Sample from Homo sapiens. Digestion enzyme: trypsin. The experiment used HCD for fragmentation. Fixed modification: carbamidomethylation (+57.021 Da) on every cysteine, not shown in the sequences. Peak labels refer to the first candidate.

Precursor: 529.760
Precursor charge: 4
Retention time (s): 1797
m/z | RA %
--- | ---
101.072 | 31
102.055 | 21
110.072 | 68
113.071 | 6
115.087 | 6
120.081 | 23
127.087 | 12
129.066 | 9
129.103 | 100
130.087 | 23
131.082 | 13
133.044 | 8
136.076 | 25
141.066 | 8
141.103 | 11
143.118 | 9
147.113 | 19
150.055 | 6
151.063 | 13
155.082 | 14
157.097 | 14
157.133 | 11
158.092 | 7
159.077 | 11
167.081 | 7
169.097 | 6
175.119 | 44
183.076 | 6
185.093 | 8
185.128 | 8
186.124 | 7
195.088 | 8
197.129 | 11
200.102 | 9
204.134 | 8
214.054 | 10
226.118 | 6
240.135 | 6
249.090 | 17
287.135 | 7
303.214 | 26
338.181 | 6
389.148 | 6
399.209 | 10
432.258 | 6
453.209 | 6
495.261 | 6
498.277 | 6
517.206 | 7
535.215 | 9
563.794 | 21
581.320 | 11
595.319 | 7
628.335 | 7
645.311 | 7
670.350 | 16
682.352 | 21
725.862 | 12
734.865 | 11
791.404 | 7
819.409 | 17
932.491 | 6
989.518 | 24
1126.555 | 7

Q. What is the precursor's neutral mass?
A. 2115.011 Da. Working: subtract the proton mass 1.00728 from the m/z, then multiply by 4.

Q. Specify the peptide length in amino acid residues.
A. Peptide length = 19 residues.

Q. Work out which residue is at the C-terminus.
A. Residue: arginine (R).

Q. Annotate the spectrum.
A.
129.103	int(GV-CO)
110.072	imm H
175.119	y1
101.072	imm Q
303.214	y2
136.076	imm Y
989.518	y8
563.794	y9 2+
682.352	y5
102.055	imm E
819.409	y6
249.090	b2
670.350	y12 2+
157.097	int(GV)
131.082	int(SA-CO)
725.862	y13-H2O 2+
159.077	int(SA)
734.865	y13 2+
200.102	int(AQ)
535.215	b5
185.093	b2-CH4SO
141.066	int(SA-H2O)
195.088	int(HG)
158.092	y1-NH3
517.206	b5-H2O
791.404	y14 2+
595.319	y4
287.135	int(SAQ)
338.181	int(LHS)
932.491	y7
389.148	b4-H2O
432.258	y3
495.261	y8 2+

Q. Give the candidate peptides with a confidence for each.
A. TM[Oxidation]SAQIEGGVHGLHSYEKR
Confidence in the match: 0.99

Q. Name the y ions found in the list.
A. y1, y2, y3, y4, y5, y6, y7, y8, y9, y12, y13 and y14.

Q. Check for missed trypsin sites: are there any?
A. 1, located after K18.